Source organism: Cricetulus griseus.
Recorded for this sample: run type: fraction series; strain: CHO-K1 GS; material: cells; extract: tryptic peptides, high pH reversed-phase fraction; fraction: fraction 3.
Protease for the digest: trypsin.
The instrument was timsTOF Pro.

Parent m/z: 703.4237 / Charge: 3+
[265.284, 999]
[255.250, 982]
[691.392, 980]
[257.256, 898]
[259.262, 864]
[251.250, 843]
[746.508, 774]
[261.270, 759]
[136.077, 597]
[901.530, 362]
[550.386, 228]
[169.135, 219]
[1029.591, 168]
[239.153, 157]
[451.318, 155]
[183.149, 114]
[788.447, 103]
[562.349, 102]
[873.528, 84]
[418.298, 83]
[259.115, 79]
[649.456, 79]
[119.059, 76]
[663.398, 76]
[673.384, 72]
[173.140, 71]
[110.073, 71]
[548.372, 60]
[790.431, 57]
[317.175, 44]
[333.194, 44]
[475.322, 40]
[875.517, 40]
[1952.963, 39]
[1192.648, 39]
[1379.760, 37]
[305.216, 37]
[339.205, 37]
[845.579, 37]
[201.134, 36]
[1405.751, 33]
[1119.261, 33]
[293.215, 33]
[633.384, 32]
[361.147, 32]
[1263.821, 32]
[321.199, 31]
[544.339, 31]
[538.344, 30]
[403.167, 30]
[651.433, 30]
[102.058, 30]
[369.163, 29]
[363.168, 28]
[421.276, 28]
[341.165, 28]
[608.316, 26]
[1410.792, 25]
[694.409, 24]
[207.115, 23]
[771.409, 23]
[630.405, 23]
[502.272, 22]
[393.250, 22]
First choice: [+304.2071]-LGSEPIQYAVPVVK[+304.2071] (confidence 99%)
Molecular formula: C86[13C]14H164N18[15N]4O26
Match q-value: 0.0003
Protein match: Unconventional myosin-Ic (Myo1c, A0A8C2M4C8)
Residues: 914-927
Taxon: Cricetulus griseus
Precursor neutral mass: 2107.249 Da
Peptide ends: one end was not made by the enzyme
Residues whose order the peaks leave open: none
Ions assigned: 136.077: Imm-Y, 305.216: tag ion, 339.205: internal PIQ, 363.168: internal QYA, 418.298: b1, 451.318: y1, 475.322: b2, 544.339: b3-H2O, 550.386: y2, 562.349: b3, 649.456: y3, 663.398: a4, 673.384: b4-H2O, 691.392: b4, 746.508: y4, 788.447: b5, 845.579: y5, 901.530: b6, 1029.591: b7, 1192.648: b8